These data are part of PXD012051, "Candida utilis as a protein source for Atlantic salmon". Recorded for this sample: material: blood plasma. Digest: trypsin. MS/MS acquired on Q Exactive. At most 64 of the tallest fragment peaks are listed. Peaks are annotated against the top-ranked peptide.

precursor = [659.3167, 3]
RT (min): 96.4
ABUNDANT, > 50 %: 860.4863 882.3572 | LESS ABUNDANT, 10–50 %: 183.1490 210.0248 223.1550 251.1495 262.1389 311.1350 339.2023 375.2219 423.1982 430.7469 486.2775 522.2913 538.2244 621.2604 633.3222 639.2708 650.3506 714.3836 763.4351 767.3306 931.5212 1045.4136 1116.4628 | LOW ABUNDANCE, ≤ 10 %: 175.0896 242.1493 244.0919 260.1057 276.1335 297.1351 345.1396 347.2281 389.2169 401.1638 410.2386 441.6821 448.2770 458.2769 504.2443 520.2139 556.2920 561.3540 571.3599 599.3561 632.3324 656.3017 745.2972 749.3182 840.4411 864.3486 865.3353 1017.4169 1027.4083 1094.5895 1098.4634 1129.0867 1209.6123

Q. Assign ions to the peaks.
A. 262.1389: y2+ +DK; 375.2219: y3+ +L; 522.2913: y4+ +F; 650.3506: y5+ +Q; 763.4351: y6+ +L; 860.4863: y7+ +P; 430.7469: y7++; 931.5212: y8+ +A; 1094.5895: y9+ +Y; 1209.6123: y10+ +D; 251.1495: b2+ +HL; 423.1982: b4+ +GD; 538.2244: b5+ +D; 639.2708: b6+ +T; 767.3306: b7+ +Q; 882.3572: b8+ +D; 441.6821: b8++; 1045.4136: b9+ +Y; 1116.4628: b10+ +A; 633.3222: y5-NH3+; 520.2139: b5-H2O+; 621.2604: b6-H2O+; 311.1350: b6-H2O++; 749.3182: b7-H2O+; 864.3486: b8-H2O+; 865.3353: b8-NH3+; 1027.4083: b9-H2O+; 223.1550: a2+; 242.1493: int(LQ); 244.0919: int(QD); 276.1335: int(QF); 339.2023: int(PLQ); 345.1396: int(DTQ); 389.2169: int(LQF); 401.1638: int(LGDD); 410.2386: int(APLQ); 504.2443: int(QFLD); 599.3561: int(PLQFL); 714.3836: int(PLQFLD)

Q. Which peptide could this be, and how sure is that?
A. HLGDDTQDYAPLQFLDK (0.99)

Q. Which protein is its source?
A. C3/C5 convertase (LOC106602980, A0A1S3RH23), residues 756 to 772.